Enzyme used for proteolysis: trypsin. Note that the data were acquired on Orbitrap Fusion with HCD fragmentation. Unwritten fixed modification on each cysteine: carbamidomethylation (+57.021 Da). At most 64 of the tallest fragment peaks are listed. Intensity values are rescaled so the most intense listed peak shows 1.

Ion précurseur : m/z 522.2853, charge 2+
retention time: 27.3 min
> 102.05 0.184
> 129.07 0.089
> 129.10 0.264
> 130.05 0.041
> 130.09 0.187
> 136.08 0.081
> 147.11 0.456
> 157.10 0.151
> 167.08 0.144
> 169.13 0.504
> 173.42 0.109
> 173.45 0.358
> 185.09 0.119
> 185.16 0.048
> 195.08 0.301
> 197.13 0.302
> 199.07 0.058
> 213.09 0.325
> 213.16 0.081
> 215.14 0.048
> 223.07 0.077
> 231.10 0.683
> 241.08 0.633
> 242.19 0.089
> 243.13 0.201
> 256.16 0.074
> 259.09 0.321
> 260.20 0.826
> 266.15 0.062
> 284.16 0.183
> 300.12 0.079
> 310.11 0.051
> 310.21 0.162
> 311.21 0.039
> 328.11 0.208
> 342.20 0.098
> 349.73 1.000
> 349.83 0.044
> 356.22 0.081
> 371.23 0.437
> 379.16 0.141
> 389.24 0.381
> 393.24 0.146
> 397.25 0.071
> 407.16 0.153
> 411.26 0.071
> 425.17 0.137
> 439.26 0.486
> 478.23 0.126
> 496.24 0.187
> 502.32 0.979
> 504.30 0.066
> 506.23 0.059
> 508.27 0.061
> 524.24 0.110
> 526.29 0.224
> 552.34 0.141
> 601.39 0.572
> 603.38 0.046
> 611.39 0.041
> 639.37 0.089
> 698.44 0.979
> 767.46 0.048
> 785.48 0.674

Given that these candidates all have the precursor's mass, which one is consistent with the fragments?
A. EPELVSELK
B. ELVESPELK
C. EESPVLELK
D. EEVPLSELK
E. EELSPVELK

The answer is C, EESPVLELK. In terms of matched b and y ions, the counts are 3 for A, 5 for B, 10 for C, 6 for D and 6 for E.

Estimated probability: 99%
Identified fragments: y1+ 147.11, y2+ 260.20, y3+ 389.24, y4+ 502.32, y5+ 601.39, y6+ 698.44, y6++ 349.73, y7+ 785.48, y7++ 393.24, b2+ 259.09, y1-H2O+ 129.10, y1-NH3+ 130.09, y2-H2O+ 242.19, y3-H2O+ 371.23, y7-H2O+ 767.46, b2-H2O+ 241.08, b3-H2O+ 328.11, b4-H2O+ 425.17, b5-H2O+ 524.24, a1+ 102.05, a2+ 231.10, int. SP-CO 157.10, int. SP-H2O 167.08, int. PV-CO 169.13, int. SP 185.09, int. VL-CO 185.16, int. PV 197.13, int. VL 213.16, int. LE-CO 215.14, int. LE 243.13, int. SPV-H2O 266.15, int. SPV 284.16, int. PVL 310.21, int. VLE 342.20, int. LEL 356.22, int. SPVL 397.25, int. PVLE 439.26, int. PVLEL 552.34